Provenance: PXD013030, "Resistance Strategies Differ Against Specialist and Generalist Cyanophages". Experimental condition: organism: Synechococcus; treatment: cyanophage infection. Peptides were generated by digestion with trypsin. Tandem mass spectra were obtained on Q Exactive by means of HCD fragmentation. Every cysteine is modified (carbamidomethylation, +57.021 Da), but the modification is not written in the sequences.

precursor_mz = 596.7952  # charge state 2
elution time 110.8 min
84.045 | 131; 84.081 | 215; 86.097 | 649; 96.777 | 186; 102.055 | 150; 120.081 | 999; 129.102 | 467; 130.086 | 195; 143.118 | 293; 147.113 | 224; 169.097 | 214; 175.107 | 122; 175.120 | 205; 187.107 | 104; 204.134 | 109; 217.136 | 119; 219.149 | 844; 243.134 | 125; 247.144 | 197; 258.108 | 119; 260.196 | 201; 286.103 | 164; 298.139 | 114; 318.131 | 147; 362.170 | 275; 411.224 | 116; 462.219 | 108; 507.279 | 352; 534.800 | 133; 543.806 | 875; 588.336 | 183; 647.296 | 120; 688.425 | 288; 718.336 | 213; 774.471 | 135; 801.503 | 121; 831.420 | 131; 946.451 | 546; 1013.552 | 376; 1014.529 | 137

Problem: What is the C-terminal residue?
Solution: K = lysine.

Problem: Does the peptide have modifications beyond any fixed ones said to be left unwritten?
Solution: Modifications to report: none.

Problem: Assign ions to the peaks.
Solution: 147.11 [y1]; 462.22 [y4]; 647.30 [y6]; 718.34 [y7]; 831.42 [y8]; 946.45 [y9]; 247.14 [b2]; 362.17 [b3]; 129.10 [y1-18]; 130.09 [y1-17]; 219.15 [a2]; 258.11 [AAD internal]; 84.05 [Imm-E-18]; 84.08 [Imm-K-17]; 86.10 [Imm-L/I]; 102.06 [Imm-E]; 120.08 [Imm-F]

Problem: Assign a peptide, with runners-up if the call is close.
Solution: FVDLANAADEK, probability 99%

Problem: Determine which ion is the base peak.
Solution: m/z 120.081 corresponds to Imm-F, i.e. the immonium ion of phenylalanine.

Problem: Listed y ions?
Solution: y1, y4, y6, y7, y8 and y9.